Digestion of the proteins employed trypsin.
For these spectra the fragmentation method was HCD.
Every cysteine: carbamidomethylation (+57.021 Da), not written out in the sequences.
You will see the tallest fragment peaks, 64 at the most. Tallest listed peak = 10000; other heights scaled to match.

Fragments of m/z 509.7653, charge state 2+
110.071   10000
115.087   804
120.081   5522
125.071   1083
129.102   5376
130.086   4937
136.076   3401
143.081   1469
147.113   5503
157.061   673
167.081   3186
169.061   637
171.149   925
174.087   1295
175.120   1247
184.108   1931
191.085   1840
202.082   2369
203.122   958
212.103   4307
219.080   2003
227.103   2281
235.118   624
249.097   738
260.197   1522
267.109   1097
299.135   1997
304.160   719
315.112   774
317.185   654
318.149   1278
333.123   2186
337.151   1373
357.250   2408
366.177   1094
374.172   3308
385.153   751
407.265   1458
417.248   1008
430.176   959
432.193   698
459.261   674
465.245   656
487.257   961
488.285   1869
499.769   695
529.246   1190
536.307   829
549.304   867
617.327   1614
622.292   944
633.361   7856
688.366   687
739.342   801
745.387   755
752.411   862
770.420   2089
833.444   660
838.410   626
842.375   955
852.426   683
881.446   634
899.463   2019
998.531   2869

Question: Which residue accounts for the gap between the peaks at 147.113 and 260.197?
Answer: The separation is 113.084, consistent with leucine or isoleucine (L/I) at residue mass 113.084.

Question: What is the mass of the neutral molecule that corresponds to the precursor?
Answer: Neutral mass: 1017.516 Da; formula: (m/z − 1.00728) × 2.

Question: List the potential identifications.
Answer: ANDFDVPLK
Confidence: 99%
Close rivals: none in contention

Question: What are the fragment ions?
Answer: 120.081 is Imm-F, 129.102 is y1-H2O, 130.086 is y1-NH3, 147.113 is y1, 169.061 is b2-NH3, 260.197 is y2, 357.250 is y3, 430.176 is b4-H2O, 465.245 is y8-H2O++, 833.444 is y7